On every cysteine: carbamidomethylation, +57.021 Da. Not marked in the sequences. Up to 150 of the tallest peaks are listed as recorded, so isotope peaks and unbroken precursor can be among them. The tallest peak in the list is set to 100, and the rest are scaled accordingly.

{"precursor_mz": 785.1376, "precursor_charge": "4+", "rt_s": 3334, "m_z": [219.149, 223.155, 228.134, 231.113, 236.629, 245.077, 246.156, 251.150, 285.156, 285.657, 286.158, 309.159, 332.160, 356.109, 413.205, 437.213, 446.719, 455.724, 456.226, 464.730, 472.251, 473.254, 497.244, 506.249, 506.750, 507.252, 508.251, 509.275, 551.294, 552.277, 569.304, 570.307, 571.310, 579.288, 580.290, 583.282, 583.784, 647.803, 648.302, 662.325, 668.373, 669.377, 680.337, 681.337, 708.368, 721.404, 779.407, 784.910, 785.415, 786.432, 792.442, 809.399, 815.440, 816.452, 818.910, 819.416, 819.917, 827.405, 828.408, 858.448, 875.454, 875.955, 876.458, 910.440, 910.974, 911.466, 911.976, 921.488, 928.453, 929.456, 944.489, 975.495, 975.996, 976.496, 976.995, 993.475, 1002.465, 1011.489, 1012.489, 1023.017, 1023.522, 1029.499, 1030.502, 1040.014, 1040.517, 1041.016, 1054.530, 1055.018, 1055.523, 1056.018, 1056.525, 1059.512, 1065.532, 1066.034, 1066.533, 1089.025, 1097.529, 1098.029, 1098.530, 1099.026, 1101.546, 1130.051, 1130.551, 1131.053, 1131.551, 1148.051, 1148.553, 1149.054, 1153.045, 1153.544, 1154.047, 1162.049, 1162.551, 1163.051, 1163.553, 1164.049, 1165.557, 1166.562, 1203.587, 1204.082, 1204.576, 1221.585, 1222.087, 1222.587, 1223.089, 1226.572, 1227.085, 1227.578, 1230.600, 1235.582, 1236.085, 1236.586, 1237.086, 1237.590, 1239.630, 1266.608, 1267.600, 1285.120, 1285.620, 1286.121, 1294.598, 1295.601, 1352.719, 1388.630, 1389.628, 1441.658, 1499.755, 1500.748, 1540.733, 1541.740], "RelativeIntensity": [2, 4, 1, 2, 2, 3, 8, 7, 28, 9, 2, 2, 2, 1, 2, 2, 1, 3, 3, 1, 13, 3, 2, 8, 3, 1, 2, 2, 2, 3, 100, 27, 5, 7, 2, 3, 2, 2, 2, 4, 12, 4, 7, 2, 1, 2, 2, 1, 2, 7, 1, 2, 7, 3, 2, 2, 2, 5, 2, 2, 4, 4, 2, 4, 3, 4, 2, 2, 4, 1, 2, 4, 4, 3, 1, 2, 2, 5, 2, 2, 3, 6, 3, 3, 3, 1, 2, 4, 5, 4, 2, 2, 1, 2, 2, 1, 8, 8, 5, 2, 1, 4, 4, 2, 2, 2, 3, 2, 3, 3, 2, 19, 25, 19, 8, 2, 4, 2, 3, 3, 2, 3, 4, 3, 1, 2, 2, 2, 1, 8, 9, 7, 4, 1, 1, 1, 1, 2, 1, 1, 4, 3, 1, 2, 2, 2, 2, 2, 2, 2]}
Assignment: HLGEAATFTTPLLM[+15.9949]HIAEEDEFVPPEAR
P(correct): 99%
Share of listed intensity explained: 80% | Bond coverage: 22 of 27 | Protein match: Dienelactone hydrolase family protein (H16_A2215, Q0K9K9) | Protein positions: 151-178 | Protein's organism: Cupriavidus necator | Precursor neutral mass: 3136.521 Da | Residues the ladder does not order: H1-L2, G3-E4, P11-L12, P25-E26, A27-R28
Ion assignments: y5 at 569.304 | y5²⁺ at 285.156 | y5 M+1 at 570.307 | b21²⁺ M+1 at 1162.551 | b21²⁺ M+2 at 1163.051 | b21²⁺ at 1162.049 | y4 at 472.251 | y6 at 668.373 | b22²⁺ M+1 at 1236.085 | y5²⁺ M+1 at 285.657 | b21²⁺ M+3 at 1163.553 | b10-H2O²⁺ at 506.249 | b20²⁺ at 1097.529 | y2 at 246.156 | b22²⁺ at 1235.582 | b20²⁺ M+1 at 1098.029 | b22²⁺ M+2 at 1236.586 | b2 at 251.150 | b7 at 680.337 | y7 at 815.440 | b6 at 579.288 | b10 at 1029.499 | b8 at 827.405 | y18²⁺ M+1 at 1055.523 | b20²⁺ M+2 at 1098.530 | b10-H2O at 1011.489 | y5 M+2 at 571.310 | b7-H2O at 662.325 | b9-H2O at 910.440 | y18²⁺ M+2 at 1056.018 | b18²⁺ M+1 at 975.996 | y6 M+1 at 669.377 | y18²⁺ at 1055.018 | b16²⁺ at 875.454 | b18²⁺ at 975.495 | b9 at 928.453 | b16²⁺ M+1 at 875.955 | b22²⁺ M+3 at 1237.086 | a2 at 223.155 | b17²⁺ at 910.974 | b19²⁺ at 1040.014 | b19²⁺ M+1 at 1040.517 | b10-H2O²⁺ M+1 at 506.750 | b9-H2O²⁺ at 455.724 | b10 M+1 at 1030.502 | b21-H2O²⁺ M+1 at 1153.544 | y4 M+1 at 473.254 | y5-NH3 at 552.277 | ED internal at 245.077 | y18-CH4SO²⁺ M+1 at 1023.522 | b21-H2O²⁺ at 1153.045 | b18²⁺ M+2 at 976.496 | b9-H2O²⁺ M+1 at 456.226 | b7 M+1 at 681.337 | y12 at 1388.630 | b15²⁺ at 818.910 | y8 at 944.489 | b8 M+1 at 828.408 | b21-H2O²⁺ M+2 at 1154.047 | y4²⁺ at 236.629 | b15²⁺ M+1 at 819.416 | b5 at 508.251 | b10-H2O M+1 at 1012.489 | b8-H2O at 809.399 | b4 at 437.213 | y5-H2O at 551.294 | PLLM[+15.9949]HI internal at 721.404 | y18²⁺ M+3 at 1056.525 | b14 at 1499.755 | b20²⁺ M+3 at 1099.026 | b16²⁺ M+2 at 876.458 | y5²⁺ M+2 at 286.158 | b22-H2O²⁺ at 1226.572 | y9 at 1059.512 | b14 M+1 at 1500.748 | y12 M+1 at 1389.628 | b15²⁺ M+2 at 819.917 | y18-CH4SO²⁺ at 1023.017 | b23²⁺ at 1285.120 | b6 M+1 at 580.290 | b10-H2O²⁺ M+2 at 507.252 | b13 at 1352.719 | b12 at 1239.630 | b9 M+1 at 929.456 | b19²⁺ M+2 at 1041.016 | b18²⁺ M+3 at 976.995 | b23²⁺ M+1 at 1285.620 | b23²⁺ M+2 at 1286.121 | b9²⁺ at 464.730

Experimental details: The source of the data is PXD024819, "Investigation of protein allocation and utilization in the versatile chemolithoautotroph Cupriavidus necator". The sample was prepared from Cupriavidus necator H16. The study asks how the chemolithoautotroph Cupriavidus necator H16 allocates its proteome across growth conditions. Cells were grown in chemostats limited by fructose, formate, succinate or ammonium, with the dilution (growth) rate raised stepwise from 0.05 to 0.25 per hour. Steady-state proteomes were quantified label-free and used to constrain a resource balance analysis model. Sample conditions: strain: H16 (DSM 428); genome: GCA_000009285.2; material: whole cells; setting: chemostat steady state; medium: minimal medium, ammonium limitation (fructose carbon source); dilution rate: 0.25 per hour. Enzyme: trypsin. The instrument was Q Exactive HF, and the fragmentation method was HCD.